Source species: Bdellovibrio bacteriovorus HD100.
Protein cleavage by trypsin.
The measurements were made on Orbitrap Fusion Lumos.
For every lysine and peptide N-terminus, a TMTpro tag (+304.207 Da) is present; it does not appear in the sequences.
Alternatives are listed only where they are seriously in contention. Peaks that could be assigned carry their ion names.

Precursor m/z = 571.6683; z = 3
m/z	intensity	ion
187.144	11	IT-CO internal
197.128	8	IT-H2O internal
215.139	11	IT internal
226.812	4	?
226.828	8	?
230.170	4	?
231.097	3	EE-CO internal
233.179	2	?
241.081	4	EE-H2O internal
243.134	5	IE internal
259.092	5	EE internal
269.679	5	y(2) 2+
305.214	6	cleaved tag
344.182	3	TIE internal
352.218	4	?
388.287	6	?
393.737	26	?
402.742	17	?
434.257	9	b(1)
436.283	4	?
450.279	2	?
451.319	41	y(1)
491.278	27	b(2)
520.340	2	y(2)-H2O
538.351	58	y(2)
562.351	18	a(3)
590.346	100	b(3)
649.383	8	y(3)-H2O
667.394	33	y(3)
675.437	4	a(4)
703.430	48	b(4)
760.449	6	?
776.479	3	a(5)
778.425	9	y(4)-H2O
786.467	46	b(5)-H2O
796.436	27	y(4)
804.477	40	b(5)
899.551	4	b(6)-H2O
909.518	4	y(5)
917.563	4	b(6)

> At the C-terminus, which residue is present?
Lysine (K)

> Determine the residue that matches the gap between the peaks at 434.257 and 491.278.
The match is glycine (G): gap 57.021, residue mass 57.021.

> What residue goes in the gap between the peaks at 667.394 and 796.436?
That is a gap of 129.042, so it matches glutamate (E) (residue mass 129.043).

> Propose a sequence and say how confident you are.
EGVITIEESK
Confidence: 99%

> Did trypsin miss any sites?
Zero.

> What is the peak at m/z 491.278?
The signal at m/z 491.278 corresponds to b(2), namely the first 2 residues (EG), charge 1+.

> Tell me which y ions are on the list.
y1, y2, y3, y4 and y5.

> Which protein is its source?
Chaperonin GroEL (groEL, Q6MRI1), residues 171 to 180.